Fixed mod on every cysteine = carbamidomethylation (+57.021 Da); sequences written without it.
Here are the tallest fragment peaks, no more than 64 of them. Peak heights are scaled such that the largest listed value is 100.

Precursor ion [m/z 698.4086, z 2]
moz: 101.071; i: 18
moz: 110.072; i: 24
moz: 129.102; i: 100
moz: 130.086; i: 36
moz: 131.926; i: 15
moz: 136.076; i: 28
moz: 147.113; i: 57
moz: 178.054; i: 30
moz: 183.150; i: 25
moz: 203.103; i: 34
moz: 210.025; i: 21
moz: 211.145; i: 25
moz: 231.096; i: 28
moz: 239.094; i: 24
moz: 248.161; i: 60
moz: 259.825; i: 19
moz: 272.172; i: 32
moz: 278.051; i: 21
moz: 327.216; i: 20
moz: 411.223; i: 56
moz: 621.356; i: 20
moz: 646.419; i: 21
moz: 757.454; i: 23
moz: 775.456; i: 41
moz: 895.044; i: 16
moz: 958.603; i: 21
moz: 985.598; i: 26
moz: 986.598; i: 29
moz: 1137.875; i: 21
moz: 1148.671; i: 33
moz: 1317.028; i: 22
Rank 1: RGLPHITPIYTK
Confidence in the match: 0.90
Close rivals: n/a
Modifications: none
Calculated monoisotopic mass: 1394.8034 Da
Matched intensity: 64%
Source protein: Uncharacterized protein (LtaPh_1612200, A0A640KCQ4)
Location: 96-107
Precursor neutral mass: 1394.803 Da
Labelled peaks:
129.102: y1-H2O
248.161: y2
147.113: y1
411.223: y3
775.456: b7
130.086: y1-NH3
1148.671: b10
986.598: b9+i
136.076: immonium Y
985.598: b9
183.150: int. LP-CO
211.145: int. LP
110.072: immonium H
757.454: b7-H2O
621.356: y5
327.216: b3

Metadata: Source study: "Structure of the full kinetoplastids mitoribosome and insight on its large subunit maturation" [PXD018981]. The study covers Leishmania tarentolae and Trypanosoma cruzi cruzi. Digest: trypsin. For these measurements the instrument was Q Exactive.